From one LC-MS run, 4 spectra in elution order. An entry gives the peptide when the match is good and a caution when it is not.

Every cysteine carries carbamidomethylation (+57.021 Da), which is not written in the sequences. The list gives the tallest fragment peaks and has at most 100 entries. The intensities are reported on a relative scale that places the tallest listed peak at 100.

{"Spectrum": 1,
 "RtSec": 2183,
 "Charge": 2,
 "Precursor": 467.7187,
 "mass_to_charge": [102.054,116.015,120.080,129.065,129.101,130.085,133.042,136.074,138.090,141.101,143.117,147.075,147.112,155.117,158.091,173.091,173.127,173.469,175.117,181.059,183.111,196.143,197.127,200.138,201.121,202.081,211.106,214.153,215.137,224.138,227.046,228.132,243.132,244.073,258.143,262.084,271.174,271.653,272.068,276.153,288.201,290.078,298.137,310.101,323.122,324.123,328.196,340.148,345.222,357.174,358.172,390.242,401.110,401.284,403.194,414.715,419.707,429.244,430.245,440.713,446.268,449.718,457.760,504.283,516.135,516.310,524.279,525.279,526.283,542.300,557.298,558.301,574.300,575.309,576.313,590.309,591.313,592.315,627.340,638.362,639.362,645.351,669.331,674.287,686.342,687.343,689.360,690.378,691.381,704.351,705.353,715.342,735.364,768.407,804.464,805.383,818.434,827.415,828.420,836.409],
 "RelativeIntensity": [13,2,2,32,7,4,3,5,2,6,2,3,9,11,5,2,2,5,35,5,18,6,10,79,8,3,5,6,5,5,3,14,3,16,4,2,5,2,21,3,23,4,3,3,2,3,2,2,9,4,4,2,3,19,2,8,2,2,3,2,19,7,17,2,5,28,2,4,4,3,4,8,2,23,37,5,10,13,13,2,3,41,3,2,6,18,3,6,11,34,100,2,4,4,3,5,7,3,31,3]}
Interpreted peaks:
ion	m/z
y(1) +R	175.117
y(2) +I	288.201
y(3) +I	401.284
y(4) +D	516.310
y(5) +E	645.351
y(6) +C	805.383
y(6)++	403.194
b(2) +EC	290.078
y(1)-NH3	158.091
y(2)-NH3	271.174
y(5)-H2O	627.340
b(2)-H2O	272.068
b(3)-H2O	401.110
b(4)-H2O	516.135
a(1)	102.054
a(2)	262.084
immonium C(cam)	133.042
Peptide call: ECEDIIR
Certainty: 98%
Competing matches: none in contention
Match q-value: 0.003
Measured neutral mass: 933.423 Da

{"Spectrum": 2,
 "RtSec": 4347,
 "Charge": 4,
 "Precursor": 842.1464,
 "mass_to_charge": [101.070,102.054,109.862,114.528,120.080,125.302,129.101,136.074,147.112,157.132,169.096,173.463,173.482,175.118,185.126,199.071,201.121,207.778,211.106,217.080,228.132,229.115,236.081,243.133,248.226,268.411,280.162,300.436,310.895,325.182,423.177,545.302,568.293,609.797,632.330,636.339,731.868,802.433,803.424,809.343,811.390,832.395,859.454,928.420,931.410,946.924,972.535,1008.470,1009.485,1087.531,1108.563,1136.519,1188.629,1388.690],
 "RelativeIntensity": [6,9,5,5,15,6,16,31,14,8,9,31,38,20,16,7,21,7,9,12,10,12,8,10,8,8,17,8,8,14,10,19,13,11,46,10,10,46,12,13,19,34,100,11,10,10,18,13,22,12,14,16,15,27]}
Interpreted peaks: none
Peptide call: no reliable match
Measured neutral mass: 3364.556 Da

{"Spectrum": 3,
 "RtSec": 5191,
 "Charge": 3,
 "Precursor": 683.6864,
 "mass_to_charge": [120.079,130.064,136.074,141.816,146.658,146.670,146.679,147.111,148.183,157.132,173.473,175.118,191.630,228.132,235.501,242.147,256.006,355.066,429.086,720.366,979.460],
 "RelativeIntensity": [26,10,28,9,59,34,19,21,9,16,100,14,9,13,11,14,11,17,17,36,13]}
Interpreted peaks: none
Peptide call: not identified
Measured neutral mass: 2048.037 Da

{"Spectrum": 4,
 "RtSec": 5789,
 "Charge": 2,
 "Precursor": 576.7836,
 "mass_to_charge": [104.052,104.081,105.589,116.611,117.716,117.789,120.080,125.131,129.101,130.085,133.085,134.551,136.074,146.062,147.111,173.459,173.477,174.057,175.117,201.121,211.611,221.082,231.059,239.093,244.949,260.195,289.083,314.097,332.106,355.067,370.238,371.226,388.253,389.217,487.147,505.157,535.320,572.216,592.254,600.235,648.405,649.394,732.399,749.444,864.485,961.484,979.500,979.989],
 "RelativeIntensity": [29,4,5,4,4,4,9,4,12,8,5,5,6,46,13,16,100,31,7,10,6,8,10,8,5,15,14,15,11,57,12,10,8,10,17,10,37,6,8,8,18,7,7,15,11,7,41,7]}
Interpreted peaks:
ion	m/z
y(1) +K	147.111
y(2) +L	260.195
y(4) +GA	388.253
y(5) +F	535.320
y(9)	979.500
b(1) +[Acetyl]-M	174.057
y(1)-H2O	129.101
y(1)-NH3	130.085
y(4)-NH3	371.226
a(1)	146.062
int. FGAL	389.217
immonium M	104.052
immonium F	120.080
Peptide call: [Acetyl]-MCANVFGALK
Certainty: 60%
Competing matches: none in contention
Measured neutral mass: 1151.553 Da

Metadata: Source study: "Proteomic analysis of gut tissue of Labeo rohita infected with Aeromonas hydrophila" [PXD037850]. The sample was sourced from Labeo rohita. Recorded for this sample: material: intestine tissue; treatment: vehicle (PBS injection); time: 48 hours post infection. Proteins were proteolysed with trypsin. Spectra from Orbitrap Fusion, fragmentation method HCD.